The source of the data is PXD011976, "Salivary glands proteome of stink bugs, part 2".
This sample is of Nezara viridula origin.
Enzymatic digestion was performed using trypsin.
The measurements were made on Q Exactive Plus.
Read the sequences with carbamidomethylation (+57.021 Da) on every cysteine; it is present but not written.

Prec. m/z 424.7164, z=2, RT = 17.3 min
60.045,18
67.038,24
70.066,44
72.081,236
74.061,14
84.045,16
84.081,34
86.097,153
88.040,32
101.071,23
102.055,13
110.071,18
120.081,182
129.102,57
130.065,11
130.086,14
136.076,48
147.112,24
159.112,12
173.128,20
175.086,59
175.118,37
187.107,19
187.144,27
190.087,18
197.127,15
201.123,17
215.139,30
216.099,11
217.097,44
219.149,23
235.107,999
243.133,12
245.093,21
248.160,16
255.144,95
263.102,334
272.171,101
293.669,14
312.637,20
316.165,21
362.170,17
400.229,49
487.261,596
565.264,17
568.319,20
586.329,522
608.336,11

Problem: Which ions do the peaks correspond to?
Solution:
mz,ion
235.11,a2
487.26,y4
586.33,y5
263.10,b2
72.08,Imm-V
120.08,Imm-F
272.17,y2
255.14,y2-17
400.23,y3
70.07,Imm-P
175.12,y1
88.04,a1
101.07,Imm-Q
245.09,b2-18
568.32,y5-18
187.11,internal-VS
60.05,Imm-S
362.17,b3
84.05,Imm-Q-17
293.67,y5^2
159.11,internal-VS-28
216.10,internal-SQ

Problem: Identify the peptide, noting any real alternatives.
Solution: DFVSQPR
Chance of being right: 99%
Not ruled out: none in contention

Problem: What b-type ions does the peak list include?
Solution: b2 and b3.

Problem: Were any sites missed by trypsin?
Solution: Count: 0.

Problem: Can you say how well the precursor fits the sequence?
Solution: Theoretical m/z = 424.7167, thus error = -0.7 ppm.